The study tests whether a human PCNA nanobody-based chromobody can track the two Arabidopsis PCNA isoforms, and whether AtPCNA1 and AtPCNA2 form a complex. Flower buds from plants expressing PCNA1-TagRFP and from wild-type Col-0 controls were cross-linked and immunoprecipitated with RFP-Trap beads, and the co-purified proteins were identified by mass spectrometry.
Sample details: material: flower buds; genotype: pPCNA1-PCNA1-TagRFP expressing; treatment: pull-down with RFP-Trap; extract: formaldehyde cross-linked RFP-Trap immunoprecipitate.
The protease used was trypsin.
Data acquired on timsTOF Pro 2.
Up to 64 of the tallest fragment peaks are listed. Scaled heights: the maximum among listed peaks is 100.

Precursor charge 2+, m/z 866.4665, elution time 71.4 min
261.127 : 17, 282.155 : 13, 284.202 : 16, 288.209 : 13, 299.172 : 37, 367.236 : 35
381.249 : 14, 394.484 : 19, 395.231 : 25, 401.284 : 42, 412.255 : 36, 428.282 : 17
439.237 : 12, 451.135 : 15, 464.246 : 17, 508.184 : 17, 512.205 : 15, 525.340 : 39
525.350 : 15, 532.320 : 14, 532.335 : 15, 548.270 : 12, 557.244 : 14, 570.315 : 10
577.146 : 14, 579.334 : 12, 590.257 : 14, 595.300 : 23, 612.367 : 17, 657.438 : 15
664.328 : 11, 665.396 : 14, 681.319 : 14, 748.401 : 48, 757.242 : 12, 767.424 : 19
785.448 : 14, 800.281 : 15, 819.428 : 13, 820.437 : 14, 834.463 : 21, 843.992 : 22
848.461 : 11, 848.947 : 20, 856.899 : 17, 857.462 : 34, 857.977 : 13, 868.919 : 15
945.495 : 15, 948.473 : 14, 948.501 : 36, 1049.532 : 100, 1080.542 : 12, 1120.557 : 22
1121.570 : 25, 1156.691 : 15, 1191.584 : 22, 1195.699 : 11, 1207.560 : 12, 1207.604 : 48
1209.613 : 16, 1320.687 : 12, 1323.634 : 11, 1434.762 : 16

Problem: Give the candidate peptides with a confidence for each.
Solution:
1. QAVLLSATEASEMILR, very strong, 99%

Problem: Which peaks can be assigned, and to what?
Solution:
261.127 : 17 ?, 282.155 : 13 ?, 284.202 : 16 ?, 288.209 : 13 ?, 299.172 : 37 b3, 367.236 : 35 ?
381.249 : 14 ?, 394.484 : 19 ?, 395.231 : 25 b4-NH3, 401.284 : 42 y3, 412.255 : 36 b4, 428.282 : 17 ?
439.237 : 12 ?, 451.135 : 15 ?, 464.246 : 17 ?, 508.184 : 17 ?, 512.205 : 15 ?, 525.340 : 39 b5
525.350 : 15 ?, 532.320 : 14 ?, 532.335 : 15 y4, 548.270 : 12 ?, 557.244 : 14 ?, 570.315 : 10 ?
577.146 : 14 ?, 579.334 : 12 ?, 590.257 : 14 ?, 595.300 : 23 y11-H2O^2, 612.367 : 17 b6, 657.438 : 15 ?
664.328 : 11 ?, 665.396 : 14 b7-H2O, 681.319 : 14 ?, 748.401 : 48 y6, 757.242 : 12 ?, 767.424 : 19 b8-NH3
785.448 : 14 ?, 800.281 : 15 ?, 819.428 : 13 y7, 820.437 : 14 y7 isotope, 834.463 : 21 ?, 843.992 : 22 ?
848.461 : 11 ?, 848.947 : 20 ?, 856.899 : 17 ?, 857.462 : 34 parent-H2O^2, 857.977 : 13 ?, 868.919 : 15 ?
945.495 : 15 ?, 948.473 : 14 y8, 948.501 : 36 ?, 1049.532 : 100 y9, 1080.542 : 12 ?, 1120.557 : 22 y10
1121.570 : 25 y10 isotope, 1156.691 : 15 ?, 1191.584 : 22 ?, 1195.699 : 11 ?, 1207.560 : 12 ?, 1207.604 : 48 y11
1209.613 : 16 ?, 1320.687 : 12 y12, 1323.634 : 11 ?, 1434.762 : 16 ?

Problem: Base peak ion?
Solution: What appears at m/z 1049.532 is y9, namely the last 9 residues (TEASEMILR), charge 1+.

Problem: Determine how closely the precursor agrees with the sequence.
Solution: The calculated m/z equals 866.4691; accordingly, the error equals -3.0 ppm.

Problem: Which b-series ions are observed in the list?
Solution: b3, b4, b5 and b6.